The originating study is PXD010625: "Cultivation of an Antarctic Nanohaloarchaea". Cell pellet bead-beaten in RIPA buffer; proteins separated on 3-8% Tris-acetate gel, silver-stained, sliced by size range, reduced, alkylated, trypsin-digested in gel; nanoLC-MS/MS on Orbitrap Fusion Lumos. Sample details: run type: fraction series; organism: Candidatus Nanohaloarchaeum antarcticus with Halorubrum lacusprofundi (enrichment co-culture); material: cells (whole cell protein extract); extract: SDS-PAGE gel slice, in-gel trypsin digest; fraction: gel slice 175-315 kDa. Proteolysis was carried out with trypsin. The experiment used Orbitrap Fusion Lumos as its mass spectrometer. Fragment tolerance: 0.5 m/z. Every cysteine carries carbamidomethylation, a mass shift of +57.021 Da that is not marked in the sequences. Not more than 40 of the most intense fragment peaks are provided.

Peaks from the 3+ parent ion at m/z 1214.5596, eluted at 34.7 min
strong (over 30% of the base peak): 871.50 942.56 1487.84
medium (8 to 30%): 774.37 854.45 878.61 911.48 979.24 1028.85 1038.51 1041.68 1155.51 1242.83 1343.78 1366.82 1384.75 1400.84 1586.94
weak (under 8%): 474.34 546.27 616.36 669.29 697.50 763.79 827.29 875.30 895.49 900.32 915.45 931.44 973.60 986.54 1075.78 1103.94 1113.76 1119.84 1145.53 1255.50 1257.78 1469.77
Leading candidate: EFEFDQDPYNVTNAEGQAVSGTSNVAPGTEVNVR
Match confidence: good, 90%
Molecular formula: C155H233N43O59; Calculated mass: 3640.6554 Da; Precursor error: +0.4 ppm; Intensity explained: 69%; Bonds covered: 14 of 33; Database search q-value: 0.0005; Observed mass: 3640.657 Da; Order taken from the database: E1-D7, P8-V11, T12-A14, E15-A18, G28-T29, E30-R34
Interpreted peaks: y5 616.36 | y7 774.37 | y8-17 854.45 | y8 871.50 | b7 911.48 | y9 942.56 | y20^2 986.54 | b18^2 1028.85 | y10 1041.68 | y11 1155.51 | y12 1242.83 | y13 1343.78 | b11 1384.75 | y14 1400.84 | y15-18 1469.77 | y15 1487.84 | y16 1586.94